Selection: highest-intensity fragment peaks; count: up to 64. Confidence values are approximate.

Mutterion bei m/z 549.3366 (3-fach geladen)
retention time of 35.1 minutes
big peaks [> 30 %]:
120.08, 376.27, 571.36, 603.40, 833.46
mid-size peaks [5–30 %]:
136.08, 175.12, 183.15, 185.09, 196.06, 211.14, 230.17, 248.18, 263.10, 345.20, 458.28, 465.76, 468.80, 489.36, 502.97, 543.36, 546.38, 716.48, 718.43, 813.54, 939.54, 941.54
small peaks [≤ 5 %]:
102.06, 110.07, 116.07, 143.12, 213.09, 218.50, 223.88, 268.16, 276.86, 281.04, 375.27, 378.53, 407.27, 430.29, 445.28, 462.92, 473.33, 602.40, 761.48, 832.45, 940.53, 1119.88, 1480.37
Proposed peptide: [+229.1629]-DLLFDPLGGIK[+229.1629]
Estimated probability: 0.99
PTMs: a TMT 6/10/11-plex tag on the N-terminus and a TMT 6/10/11-plex tag on K11 | Monoisotopic mass: 1644.9856 Da | Precursor mass error: +1.4 ppm | Share of listed intensity explained: 80% | Bonds covered: 10 of 10 | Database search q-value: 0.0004 | Species: Gallus gallus | Neutral mass: 1644.988 Da | Order not fixed by the main ion series: none
Annotated peaks:
376.27,y1
489.36,y2
546.38,y3
603.40,y4
716.48,y5
813.54,y6
407.27,y6(2+)
345.20,b1
458.28,b2
571.36,b3
718.43,b4
833.46,b5
430.29,a2
183.15,PL-CO internal
185.09,DP-CO internal
211.14,PL internal
213.09,DP internal
263.10,FD internal
268.16,PLG internal
120.08,F immonium
230.17,tag ion

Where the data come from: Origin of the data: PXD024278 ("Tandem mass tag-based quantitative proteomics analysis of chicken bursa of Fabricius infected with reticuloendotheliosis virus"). The sample analysed here came from Gallus gallus. Sample details: strain: specific-pathogen-free chicken; material: bursa of Fabricius; fraction: 5. Protein digestion was performed with trypsin. Spectra were recorded on Q Exactive Plus using HCD fragmentation.